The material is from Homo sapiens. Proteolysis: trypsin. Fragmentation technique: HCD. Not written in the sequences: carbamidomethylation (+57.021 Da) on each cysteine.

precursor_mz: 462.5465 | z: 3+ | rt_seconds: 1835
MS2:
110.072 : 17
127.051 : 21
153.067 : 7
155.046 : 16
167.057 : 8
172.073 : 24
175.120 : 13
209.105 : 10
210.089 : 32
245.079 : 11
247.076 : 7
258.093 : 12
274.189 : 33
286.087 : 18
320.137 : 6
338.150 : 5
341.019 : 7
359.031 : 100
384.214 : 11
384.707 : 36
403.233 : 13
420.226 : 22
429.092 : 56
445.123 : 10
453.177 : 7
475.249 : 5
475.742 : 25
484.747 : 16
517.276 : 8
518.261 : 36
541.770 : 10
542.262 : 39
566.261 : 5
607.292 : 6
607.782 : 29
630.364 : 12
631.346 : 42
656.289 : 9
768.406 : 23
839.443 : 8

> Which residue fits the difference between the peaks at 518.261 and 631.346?
Observed difference: 113.085. Matching residue: leucine or isoleucine (L/I). Residue mass: 113.084.

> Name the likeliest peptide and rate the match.
1) GNMDEAHIDQ(deam)VR - secure

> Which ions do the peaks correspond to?
| m/z | ion |
|---|---|
| 631.346 | y5 |
| 542.262 | y9++ |
| 384.707 | y6++ |
| 518.261 | y4 |
| 274.189 | y2 |
| 607.782 | y10++ |
| 475.742 | y8-H2O++ |
| 172.073 | b2 |
| 768.406 | y6 |
| 420.226 | y7++ |
| 286.087 | b3-NH3 |
| 110.072 | Imm-H |
| 484.747 | y8++ |
| 155.046 | b2-NH3 |
| 403.233 | y3 |
| 175.120 | y1 |
| 245.079 | internal DE |
| 209.105 | internal AH |
| 656.289 | y11-NH3++ |
| 839.443 | y7 |
| 247.076 | internal MD |
| 453.177 | internal DEAH |
| 320.137 | internal EAH-H2O |
| 338.150 | internal EAH |

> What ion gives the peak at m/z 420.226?
The peak at m/z 420.226 is assigned to y7++, which represents the last 7 residues (AHIDQVR), charge 2+.

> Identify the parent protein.
Lysine-rich nucleolar protein 1 (KNOP1, Q1ED39), residues 320 to 331.

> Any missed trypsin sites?
No, none.

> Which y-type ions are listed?
y1, y2, y3, y4, y5, y6, y7, y8, y9 and y10.